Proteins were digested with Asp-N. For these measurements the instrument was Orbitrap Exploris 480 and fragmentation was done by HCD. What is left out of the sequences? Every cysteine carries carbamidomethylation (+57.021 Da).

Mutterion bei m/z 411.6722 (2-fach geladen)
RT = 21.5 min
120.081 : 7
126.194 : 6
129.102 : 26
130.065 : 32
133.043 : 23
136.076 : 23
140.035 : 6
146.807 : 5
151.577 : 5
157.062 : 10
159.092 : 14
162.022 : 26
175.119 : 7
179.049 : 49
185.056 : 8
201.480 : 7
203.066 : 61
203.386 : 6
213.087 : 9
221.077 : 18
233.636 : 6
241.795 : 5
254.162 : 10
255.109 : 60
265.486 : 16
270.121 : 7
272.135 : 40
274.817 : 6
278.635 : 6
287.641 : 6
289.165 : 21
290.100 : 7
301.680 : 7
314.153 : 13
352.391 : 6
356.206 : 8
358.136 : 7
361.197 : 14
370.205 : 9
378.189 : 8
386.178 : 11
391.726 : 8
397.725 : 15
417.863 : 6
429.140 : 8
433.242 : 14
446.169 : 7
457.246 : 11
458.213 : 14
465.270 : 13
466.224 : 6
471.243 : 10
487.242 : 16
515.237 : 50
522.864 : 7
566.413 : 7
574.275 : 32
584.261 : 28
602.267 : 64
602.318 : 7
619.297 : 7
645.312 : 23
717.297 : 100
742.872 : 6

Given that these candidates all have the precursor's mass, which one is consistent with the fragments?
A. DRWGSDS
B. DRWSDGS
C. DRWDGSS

A fits best. Matched b and y ions: 6 for A, 3 for B and 3 for C.

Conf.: 99%
Assignments:
159.092,imm W
203.066,y2-H2O
221.077,y2
255.109,b2-NH3
272.135,b2
290.100,y3-H2O
446.169,int WGSD
458.213,b3
487.242,a4
515.237,b4
574.275,a5
584.261,b5-H2O
602.267,b5
717.297,b6